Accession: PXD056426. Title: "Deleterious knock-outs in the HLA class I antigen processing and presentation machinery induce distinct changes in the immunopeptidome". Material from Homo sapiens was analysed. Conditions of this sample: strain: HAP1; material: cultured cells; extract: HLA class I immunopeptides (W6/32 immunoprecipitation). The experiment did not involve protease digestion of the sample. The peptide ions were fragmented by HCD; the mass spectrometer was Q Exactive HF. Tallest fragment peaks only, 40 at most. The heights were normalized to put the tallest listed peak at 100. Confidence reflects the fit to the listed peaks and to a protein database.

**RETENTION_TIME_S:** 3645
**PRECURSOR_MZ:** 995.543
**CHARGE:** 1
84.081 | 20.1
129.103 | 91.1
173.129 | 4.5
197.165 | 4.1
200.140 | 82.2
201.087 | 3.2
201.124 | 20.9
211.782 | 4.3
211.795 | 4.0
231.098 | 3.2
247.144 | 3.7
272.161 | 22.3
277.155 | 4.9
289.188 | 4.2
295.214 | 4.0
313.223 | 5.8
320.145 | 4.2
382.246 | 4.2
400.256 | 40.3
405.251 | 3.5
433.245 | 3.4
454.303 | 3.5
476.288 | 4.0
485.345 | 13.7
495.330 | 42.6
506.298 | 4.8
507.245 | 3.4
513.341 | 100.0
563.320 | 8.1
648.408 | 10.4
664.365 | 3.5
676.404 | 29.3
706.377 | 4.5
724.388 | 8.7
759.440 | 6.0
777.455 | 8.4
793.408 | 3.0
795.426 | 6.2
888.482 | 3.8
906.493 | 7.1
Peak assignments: 513.34 b5; 200.14 internal AK; 495.33 b5-H2O; 400.26 b4; 676.40 b6; 272.16 b3; 201.12 b2; 84.08 imm. K-NH3; 485.35 a5; 648.41 a6; 724.39 y6; 777.46 b7; 906.49 b8; 795.43 y7; 759.44 b7-H2O; 313.22 internal LAK; 277.16 internal IY; 506.30 internal KIYT; 706.38 y6-H2O; 173.13 a2; 382.25 b4-H2O; 320.15 y3; 476.29 internal AKIY; 888.48 b8-H2O; 405.25 internal KIY; 507.25 internal IYTE; 201.09 y2-H2O; 231.10 internal TE
Rank 1: SLAKIYTEA
Estimated confidence: 99%
Mods: none
Calculated monoisotopic mass: 994.5335 Da
Share of listed intensity explained: 78%
Backbone bonds with an ion: 7 of 8
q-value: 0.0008
Protein match: Histone H1.10 (H1-10, Q92522)
Organism: Homo sapiens
Neutral mass: 994.536 Da